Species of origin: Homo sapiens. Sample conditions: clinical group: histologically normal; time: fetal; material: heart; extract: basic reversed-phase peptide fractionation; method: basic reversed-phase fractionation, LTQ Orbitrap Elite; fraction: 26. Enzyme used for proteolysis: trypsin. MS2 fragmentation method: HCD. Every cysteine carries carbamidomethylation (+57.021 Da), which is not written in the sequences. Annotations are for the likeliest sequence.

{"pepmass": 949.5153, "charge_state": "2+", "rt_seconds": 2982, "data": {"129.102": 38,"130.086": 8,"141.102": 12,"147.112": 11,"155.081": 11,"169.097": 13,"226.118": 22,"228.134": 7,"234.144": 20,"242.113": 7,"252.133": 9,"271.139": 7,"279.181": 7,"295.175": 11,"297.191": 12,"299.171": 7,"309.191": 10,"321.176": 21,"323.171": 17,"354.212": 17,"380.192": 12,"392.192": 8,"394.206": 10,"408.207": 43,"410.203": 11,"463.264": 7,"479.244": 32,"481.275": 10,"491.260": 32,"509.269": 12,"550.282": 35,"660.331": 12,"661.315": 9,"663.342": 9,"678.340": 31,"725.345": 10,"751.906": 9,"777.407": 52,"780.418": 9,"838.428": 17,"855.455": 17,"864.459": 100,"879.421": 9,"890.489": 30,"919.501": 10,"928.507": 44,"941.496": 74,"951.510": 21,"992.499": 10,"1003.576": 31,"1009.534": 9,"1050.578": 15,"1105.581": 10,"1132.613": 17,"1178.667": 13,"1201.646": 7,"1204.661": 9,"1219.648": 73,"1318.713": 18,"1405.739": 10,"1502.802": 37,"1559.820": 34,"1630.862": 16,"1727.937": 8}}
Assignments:
| m/z | ion |
|---|---|
| 129.102 | y1-H2O |
| 130.086 | y1-NH3 |
| 141.102 | int PA-CO |
| 147.112 | y1 |
| 155.081 | int GP |
| 169.097 | int PA |
| 226.118 | int PAG |
| 228.134 | int VQ |
| 234.144 | y2 |
| 242.113 | int GPS |
| 271.139 | int QAA |
| 299.171 | int VQA |
| 321.176 | y3 |
| 323.171 | int PAGP |
| 408.207 | y4 |
| 410.203 | int PAGPS |
| 479.244 | y5 |
| 509.269 | int PAGPSV |
| 550.282 | y6 |
| 660.331 | y7-H2O |
| 661.315 | y7-NH3 |
| 678.340 | y7 |
| 751.906 | y15++ |
| 777.407 | y8 |
| 780.418 | y16++ |
| 855.455 | y18-H2O++ |
| 864.459 | y18++ |
| 890.489 | y9 |
| 1003.576 | y10 |
| 1132.613 | y11 |
| 1201.646 | y12-H2O |
| 1219.648 | y12 |
| 1318.713 | y13 |
| 1405.739 | y14 |
| 1502.802 | y15 |
| 1559.820 | y16 |
| 1630.862 | y17 |
Best candidate: [Acetyl]-KPAGPSVSELIVQAASSSK - fairly confident; K[Acetyl]PAGPSVSELIVQAASSSK - doubtful
Mods: acetylation on the N-terminus
Molecular formula: C82H140N22O29
Mass error: +0.2 ppm
Cleavages seen: 18 of 18
Source protein: Histone H1.1 (H1-1, Q02539)
Position in protein: 37-55
Order not shown by the fragments: none